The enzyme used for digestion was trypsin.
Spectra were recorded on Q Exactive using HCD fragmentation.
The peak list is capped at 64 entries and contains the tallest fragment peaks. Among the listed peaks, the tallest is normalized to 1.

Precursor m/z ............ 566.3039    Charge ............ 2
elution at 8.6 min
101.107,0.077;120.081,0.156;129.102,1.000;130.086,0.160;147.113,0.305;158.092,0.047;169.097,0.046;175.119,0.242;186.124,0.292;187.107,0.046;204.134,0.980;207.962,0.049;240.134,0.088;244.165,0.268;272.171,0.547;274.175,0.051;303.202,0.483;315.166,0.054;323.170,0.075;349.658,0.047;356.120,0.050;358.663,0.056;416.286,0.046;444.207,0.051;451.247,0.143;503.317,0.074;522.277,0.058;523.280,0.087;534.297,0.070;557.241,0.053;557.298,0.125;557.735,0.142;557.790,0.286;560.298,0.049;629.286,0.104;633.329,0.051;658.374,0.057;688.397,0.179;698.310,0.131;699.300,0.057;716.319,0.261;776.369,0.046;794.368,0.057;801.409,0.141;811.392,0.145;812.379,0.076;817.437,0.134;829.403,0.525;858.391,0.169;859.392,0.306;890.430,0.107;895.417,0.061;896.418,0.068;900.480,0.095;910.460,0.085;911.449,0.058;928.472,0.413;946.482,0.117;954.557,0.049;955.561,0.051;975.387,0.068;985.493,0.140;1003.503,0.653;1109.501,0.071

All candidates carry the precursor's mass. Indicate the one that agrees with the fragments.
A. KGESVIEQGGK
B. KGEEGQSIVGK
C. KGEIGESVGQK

B - KGEEGQSIVGK.

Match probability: 99%
Annotated peaks:
129.10 y1-H2O
204.13 y2
1003.50 y10
829.40 b8
303.20 y3
928.47 b9
147.11 y1
186.12 b2
557.79 precursor-NH3++
716.32 b7
688.40 y7
130.09 y1-NH3
811.39 b8-H2O
801.41 a8
985.49 b10
817.44 y8
698.31 b7-H2O
557.30 precursor-H2O++
946.48 y9
629.29 b6
900.48 a9
910.46 b9-H2O
101.11 a1
812.38 b8-NH3
503.32 y5
911.45 b9-NH3
358.66 b7++
315.17 b3
444.21 b4
349.66 b7-H2O++
416.29 y4
187.11 y2-NH3
169.10 b2-NH3